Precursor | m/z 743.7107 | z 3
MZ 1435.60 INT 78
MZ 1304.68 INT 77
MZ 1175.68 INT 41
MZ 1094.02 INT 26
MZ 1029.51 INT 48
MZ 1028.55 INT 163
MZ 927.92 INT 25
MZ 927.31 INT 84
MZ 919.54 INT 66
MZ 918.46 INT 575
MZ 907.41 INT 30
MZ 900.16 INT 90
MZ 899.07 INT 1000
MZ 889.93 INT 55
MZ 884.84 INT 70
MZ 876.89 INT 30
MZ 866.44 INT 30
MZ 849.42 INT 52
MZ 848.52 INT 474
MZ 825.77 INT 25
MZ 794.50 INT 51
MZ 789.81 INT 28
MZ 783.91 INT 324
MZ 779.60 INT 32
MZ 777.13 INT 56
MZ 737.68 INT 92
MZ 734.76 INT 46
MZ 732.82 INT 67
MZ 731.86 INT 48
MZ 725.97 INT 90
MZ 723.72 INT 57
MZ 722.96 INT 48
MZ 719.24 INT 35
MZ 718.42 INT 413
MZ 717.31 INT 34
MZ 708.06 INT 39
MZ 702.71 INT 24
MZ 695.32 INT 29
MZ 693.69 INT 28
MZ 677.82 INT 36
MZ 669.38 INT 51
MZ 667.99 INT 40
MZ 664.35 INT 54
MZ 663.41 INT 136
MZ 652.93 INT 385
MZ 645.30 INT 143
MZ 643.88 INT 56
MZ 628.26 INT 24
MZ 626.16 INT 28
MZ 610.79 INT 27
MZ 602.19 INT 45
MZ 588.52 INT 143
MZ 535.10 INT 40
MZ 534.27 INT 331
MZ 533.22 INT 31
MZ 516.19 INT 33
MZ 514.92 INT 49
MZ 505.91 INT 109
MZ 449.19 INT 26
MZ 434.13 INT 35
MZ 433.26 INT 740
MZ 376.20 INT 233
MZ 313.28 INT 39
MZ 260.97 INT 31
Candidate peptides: {"[TMT6plex]-GSLDPESIFEMMETGK[TMT6plex]": "high"}
Mods: a TMT 6/10/11-plex tag on the N-terminus and a TMT 6/10/11-plex tag on K16
Theoretical neutral mass: 2228.1111 Da
Explained intensity: 81%
Cleavages seen: 9 of 15
Protein: Exosome complex component RRP42 (EXOSC7, Q15024)
Position in protein: 245-260
Organism: Homo sapiens
Peaks accounted for: 899.07 (b14++) | 433.26 (y2) | 918.46 (b15-H2O++) | 848.52 (b13++) | 718.42 (b11++) | 652.93 (b10++) | 534.27 (y3) | 783.91 (b12++) | 376.20 (y1) | 1028.55 (b8) | 588.52 (b9++) | 645.30 (y4-H2O) | 663.41 (y4) | 505.91 (b8-H2O++) | 737.68 (p-H2O+++) | 927.31 (b15++) | 1435.60 (b11) | 1304.68 (b10) | 643.88 (b10-H2O++) | 889.93 (b14-H2O++) | 664.35 (y4 iso1) | 794.50 (y5) | 514.92 (b8++) | 1029.51 (b8 iso1) | 602.19 (b4) | 1175.68 (b9) | 535.10 (y3 iso1) | 434.13 (y2 iso1) | 907.41 (y6-H2O)

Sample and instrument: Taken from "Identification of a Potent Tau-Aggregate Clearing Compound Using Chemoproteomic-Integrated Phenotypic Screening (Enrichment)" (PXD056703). The sample analysed here came from Homo sapiens. Live SH-SY5Y cells treated with probe (5 µM) ± competitor (25 µM) 30 min; lysis, CuAAC click to biotin-azide, MeOH/CHCl3 precipitation, reduction/alkylation, streptavidin enrichment, on-bead trypsin digestion, TMT labelling, fractionation; Orbitrap Fusion Lumos. Experimental condition: strain: SH-SY5Y; material: cell lysate; extract: streptavidin enrichment of probe-labelled proteins. Digestion: trypsin. Fragment spectra were generated by CID and measured on Orbitrap Fusion Lumos. MS2 resolution: low (0.5 m/z tolerance).